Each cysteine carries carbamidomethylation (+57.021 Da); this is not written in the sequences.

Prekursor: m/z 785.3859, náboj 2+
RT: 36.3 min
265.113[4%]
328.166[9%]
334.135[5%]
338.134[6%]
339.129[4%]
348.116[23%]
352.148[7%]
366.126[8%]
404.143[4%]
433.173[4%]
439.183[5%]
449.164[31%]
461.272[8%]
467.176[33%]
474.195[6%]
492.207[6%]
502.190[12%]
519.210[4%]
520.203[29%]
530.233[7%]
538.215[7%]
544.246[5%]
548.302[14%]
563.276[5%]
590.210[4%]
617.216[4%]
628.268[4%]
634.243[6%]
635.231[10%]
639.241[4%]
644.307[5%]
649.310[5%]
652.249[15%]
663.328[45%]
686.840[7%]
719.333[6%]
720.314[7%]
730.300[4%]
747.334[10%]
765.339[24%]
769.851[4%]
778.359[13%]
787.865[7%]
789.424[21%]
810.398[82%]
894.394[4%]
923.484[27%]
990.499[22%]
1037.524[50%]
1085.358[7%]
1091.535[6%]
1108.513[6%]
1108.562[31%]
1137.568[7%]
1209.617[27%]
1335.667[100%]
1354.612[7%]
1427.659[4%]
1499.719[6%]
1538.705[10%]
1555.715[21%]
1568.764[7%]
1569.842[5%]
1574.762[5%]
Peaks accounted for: 649.310 b(6)-H2O, 789.424 y(7), 990.499 y(9), 1137.568 y(10), 1335.667 y(12)
Candidates:
1) AYPTFSNPANFNVK | moderate

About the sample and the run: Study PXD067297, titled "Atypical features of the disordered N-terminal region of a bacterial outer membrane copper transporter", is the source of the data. Sample from Caulobacter vibrioides NA1000. Conditions of this sample: strain: NA1000; medium: PYE. The proteins had been digested by trypsin. MS instrument: timsTOF Pro.